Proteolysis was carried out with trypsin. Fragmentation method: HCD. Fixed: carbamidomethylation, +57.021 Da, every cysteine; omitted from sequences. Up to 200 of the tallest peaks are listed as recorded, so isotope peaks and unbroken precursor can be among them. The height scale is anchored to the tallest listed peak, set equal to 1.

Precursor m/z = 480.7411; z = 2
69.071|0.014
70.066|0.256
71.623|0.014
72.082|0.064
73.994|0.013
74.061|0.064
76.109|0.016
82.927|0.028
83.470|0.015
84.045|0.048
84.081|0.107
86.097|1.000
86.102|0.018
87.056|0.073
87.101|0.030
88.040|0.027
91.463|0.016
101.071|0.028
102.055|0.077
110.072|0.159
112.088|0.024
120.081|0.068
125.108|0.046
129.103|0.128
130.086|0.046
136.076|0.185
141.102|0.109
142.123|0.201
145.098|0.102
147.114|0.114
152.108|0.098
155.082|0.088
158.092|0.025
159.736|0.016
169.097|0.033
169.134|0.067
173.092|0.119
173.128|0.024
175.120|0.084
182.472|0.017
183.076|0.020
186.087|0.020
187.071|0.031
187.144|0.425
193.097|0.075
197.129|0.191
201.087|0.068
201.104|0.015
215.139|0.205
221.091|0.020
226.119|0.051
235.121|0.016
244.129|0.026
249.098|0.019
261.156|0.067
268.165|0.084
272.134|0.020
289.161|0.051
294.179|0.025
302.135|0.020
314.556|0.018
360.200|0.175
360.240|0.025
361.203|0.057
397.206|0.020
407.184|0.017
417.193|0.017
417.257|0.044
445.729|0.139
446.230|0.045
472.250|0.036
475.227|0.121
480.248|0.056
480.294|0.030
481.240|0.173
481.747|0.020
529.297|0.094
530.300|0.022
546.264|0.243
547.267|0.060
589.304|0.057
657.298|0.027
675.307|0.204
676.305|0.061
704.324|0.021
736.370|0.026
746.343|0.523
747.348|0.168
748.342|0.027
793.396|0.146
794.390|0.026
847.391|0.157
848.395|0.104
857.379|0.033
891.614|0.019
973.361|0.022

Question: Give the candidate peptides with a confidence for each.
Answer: LTAEADANR
Probability correct: 99%

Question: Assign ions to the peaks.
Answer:
mz,ion
74.061,imm(T)
84.045,imm(E-H2O)
86.097,imm(L/I)
87.056,imm(N)
87.101,imm(L/I) iso1
88.040,imm(D)
102.055,imm(E)
112.088,imm(R-NH3)
145.098,int. TA-CO
155.082,int. TA-H2O
158.092,y1-NH3
173.092,int. TA
175.120,y1
183.076,int. AE-H2O
186.087,int. AN
187.071,int. AD
187.144,a2
197.129,b2-H2O
201.087,int. AE
215.139,b2
268.165,b3-H2O
272.134,y2-NH3
289.161,y2
302.135,int. TAE
360.200,y3
361.203,y3 iso1
397.206,b4-H2O
475.227,y4
546.264,y5
547.267,y5 iso1
657.298,y6-H2O
675.307,y6
676.305,y6 iso1
746.343,y7
747.348,y7 iso1
847.391,y8
848.395,y8 iso1

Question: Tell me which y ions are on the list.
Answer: y1, y2, y3, y4, y5, y6, y7 and y8.

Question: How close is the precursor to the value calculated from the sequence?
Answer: Since the calculated m/z is 480.7409, the error works out to +0.4 ppm.

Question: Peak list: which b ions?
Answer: b2.